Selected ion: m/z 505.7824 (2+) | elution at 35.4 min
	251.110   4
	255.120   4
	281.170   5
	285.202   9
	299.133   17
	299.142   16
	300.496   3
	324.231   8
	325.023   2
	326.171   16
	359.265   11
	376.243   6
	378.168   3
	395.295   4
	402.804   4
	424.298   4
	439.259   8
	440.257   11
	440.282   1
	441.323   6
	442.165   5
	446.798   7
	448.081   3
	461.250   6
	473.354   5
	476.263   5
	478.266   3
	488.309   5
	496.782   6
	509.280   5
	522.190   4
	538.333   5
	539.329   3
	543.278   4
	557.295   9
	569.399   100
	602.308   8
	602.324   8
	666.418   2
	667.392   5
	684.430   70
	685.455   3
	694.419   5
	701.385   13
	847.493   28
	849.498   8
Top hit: YYDPLLVK, probability 0.99
Elemental formula: C50H75N9O13
Monoisotopic mass: 1009.5484 Da
Error: +1.8 ppm
Explained intensity: 59%
Bond coverage: 4 of 7
Species: Brucella abortus
Precursor neutral mass: 1009.550 Da
Peaks accounted for:
	251.110   4 [unknown]
	255.120   4 [unknown]
	281.170   5 [unknown]
	285.202   9 [y5^2+]
	299.133   17 [unknown]
	299.142   16 [a2]
	300.496   3 [unknown]
	324.231   8 [internal-PLL]
	325.023   2 [unknown]
	326.171   16 [internal-DPL]
	359.265   11 [y3]
	376.243   6 [unknown]
	378.168   3 [unknown]
	395.295   4 [unknown]
	402.804   4 [unknown]
	424.298   4 [unknown]
	439.259   8 [unknown]
	440.257   11 [unknown]
	440.282   1 [unknown]
	441.323   6 [unknown]
	442.165   5 [b3]
	446.798   7 [unknown]
	448.081   3 [unknown]
	461.250   6 [unknown]
	473.354   5 [unknown]
	476.263   5 [unknown]
	478.266   3 [unknown]
	488.309   5 [unknown]
	496.782   6 [p-H2O^2+]
	509.280   5 [unknown]
	522.190   4 [unknown]
	538.333   5 [unknown]
	539.329   3 [unknown]
	543.278   4 [unknown]
	557.295   9 [unknown]
	569.399   100 [y5]
	602.308   8 [unknown]
	602.324   8 [unknown]
	666.418   2 [y6-H2O]
	667.392   5 [y6-NH3]
	684.430   70 [y6]
	685.455   3 [unknown]
	694.419   5 [unknown]
	701.385   13 [unknown]
	847.493   28 [y7]
	849.498   8 [unknown]

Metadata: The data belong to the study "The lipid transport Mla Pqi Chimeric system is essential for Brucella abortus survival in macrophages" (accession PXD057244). The sample originates from Brucella abortus. Sample conditions: material: cell lysate; extract: Strep-tag affinity pull-down of MpcA (MagStrep XT beads). The proteins had been digested by trypsin. Acquisition instrument: timsTOF Pro.